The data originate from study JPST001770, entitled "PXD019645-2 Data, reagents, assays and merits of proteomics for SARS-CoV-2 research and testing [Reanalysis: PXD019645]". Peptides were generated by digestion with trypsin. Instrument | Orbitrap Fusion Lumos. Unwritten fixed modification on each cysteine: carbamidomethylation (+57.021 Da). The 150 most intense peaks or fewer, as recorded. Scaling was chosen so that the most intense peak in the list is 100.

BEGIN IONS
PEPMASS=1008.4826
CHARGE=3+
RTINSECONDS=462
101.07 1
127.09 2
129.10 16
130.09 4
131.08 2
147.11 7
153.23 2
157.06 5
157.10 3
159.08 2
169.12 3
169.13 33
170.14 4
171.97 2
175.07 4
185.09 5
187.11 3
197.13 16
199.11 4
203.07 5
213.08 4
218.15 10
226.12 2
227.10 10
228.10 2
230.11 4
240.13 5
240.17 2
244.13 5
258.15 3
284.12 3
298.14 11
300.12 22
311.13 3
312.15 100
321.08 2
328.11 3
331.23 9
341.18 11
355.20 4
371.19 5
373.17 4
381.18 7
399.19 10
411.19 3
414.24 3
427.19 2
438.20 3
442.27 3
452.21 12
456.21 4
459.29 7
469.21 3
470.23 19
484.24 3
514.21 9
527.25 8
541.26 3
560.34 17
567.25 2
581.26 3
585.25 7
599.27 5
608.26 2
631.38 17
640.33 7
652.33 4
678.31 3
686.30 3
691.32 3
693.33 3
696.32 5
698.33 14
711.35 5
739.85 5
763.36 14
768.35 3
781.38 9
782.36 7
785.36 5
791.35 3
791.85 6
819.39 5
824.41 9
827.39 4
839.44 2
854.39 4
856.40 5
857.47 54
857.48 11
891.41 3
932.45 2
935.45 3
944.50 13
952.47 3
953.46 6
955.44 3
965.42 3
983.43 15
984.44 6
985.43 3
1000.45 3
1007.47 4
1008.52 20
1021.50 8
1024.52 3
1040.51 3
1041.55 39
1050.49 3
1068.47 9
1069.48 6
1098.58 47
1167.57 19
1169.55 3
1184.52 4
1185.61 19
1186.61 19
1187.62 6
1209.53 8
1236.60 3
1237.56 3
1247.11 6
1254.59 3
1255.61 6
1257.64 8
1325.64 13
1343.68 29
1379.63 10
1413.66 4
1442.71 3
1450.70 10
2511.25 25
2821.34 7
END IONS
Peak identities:
- 101.07: immonium Q
- 129.10: y1-H2O
- 130.09: y1-NH3
- 147.11: y1
- 175.07: a2
- 203.07: b2
- 218.15: y2
- 240.13: int. VSA-H2O
- 258.15: int. VSA
- 298.14: int. PEA
- 300.12: b3
- 312.15: int. DPV
- 328.11: int. DPD
- 331.23: y3
- 341.18: int. PDK
- 355.20: int. KEP
- 371.19: a4
- 373.17: int. DKE
- 381.18: b4-H2O
- 399.19: b4
- 411.19: int. PSPE
- 414.24: int. ATQL
- 442.27: y4-NH3
- 456.21: int. DPDK
- 459.29: y4
- 470.23: int. PDKE
- 484.24: int. KEPE
- 514.21: b5
- 527.25: int. PEATQ
- 560.34: y5
- 599.27: int. PEKED
- 631.38: y6
- 640.33: int. PEATQL
- 652.33: int. PVDPDK
- 698.33: int. PEKEDV
- 791.35: b14++
- 854.39: b8
- 857.47: y8
- 944.50: y9
- 965.42: b9-H2O
- 983.43: b9
- 1041.55: y10
- 1098.58: y11
- 1185.61: y12
- 1209.53: b11
- 1247.11: y24-NH3++
- 1255.61: y24++
- 1343.68: y14
- 2821.34: y27
Proposed peptide: SDPVDPDKEPEKEDVSASGPSPEATQLAK, very high
Mods: none | Elemental formula: C127H203N33O52 | Monoisotopic mass: 3022.4255 Da | Mass error: +0.2 ppm | Share of listed intensity explained: 56% | Bond coverage: 20 of 28 | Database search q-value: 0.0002 | Observed mass: 3022.426 Da